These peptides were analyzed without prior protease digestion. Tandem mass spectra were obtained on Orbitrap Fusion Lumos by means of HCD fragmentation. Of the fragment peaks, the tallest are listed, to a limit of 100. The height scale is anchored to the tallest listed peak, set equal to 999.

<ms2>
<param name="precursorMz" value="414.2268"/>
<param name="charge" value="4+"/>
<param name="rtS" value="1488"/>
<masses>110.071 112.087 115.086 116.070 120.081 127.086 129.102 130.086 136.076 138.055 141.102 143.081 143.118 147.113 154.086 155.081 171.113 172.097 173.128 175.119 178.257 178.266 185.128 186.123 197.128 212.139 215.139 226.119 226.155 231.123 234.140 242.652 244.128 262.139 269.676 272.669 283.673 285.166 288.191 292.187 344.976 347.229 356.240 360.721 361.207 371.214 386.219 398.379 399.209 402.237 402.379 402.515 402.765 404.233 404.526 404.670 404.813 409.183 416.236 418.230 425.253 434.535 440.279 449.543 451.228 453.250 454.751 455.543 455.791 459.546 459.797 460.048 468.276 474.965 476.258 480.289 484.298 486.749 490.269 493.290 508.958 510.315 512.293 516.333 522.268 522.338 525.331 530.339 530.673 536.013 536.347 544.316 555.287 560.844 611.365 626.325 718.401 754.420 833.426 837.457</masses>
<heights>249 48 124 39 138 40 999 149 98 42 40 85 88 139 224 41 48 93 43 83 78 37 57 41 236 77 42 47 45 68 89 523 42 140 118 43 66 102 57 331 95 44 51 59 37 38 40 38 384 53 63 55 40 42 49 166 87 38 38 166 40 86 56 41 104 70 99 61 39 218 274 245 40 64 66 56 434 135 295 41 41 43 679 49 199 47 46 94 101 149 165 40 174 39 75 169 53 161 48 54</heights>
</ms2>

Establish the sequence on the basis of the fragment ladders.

For precursor m/z 414.2268 and charge 4+: neutral mass 1652.878 Da.

Series: y; read from: C-terminus; start: water plus a proton (19.018):
y1 147.113: +128.095 = K
y2 262.139: +115.026 = D
y3 361.207: +99.068 = V
y4 418.230: +57.023 = G
y5 555.287: +137.057 = H
y6 626.325: +71.038 = A
y7 754.420: +128.095 = K
Taking the last y ion from MH+ leaves 899.47 = a gap that this step does not resolve

The b ions, taken from the N-terminus, build up from a proton (1.007):
b ion 285.166: +284.159 = a mass that would fit Q + R
b ion 399.209: +114.043 = N
b ion 512.293: +113.084 = L/I
b ion 611.365: +99.072 = V

The complement of y 754.420 lies 289.11 from b 611.365: a mass that would fit C + W

The steps fix {284.159}NLV{289.11}KAHGVDK, where a mass stands for residues that they leave open. Leu and Ile weigh the same, so both are written L.

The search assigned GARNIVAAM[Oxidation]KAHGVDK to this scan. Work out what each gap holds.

GAR weighs 284.160, for the gap of 284.159.
AAM[Oxidation] weighs 289.110, for the gap of 289.11.
Calculated mass 1652.878 Da; observed 1652.878 Da.

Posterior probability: 99%
Explained peaks: 110.071 [immonium H] | 112.087 [immonium R-NH3] | 129.102 [y1-H2O] | 130.086 [y1-NH3] | 147.113 [y1] | 244.128 [y2-H2O] | 262.139 [y2] | 285.166 [b3] | 361.207 [y3] | 371.214 [a4] | 399.209 [b4] | 409.183 [int HGVD] | 418.230 [y4] | 451.228 [y8^2+] | 454.751 [y9-CH4SO^2+] | 484.298 [a5] | 486.749 [y9^2+] | 490.269 [y10-CH4SO^2+] | 512.293 [b5] | 522.268 [y10^2+] | 555.287 [y5] | 611.365 [b6] | 626.325 [y6] | 754.420 [y7] | 837.457 [y8-CH4SO]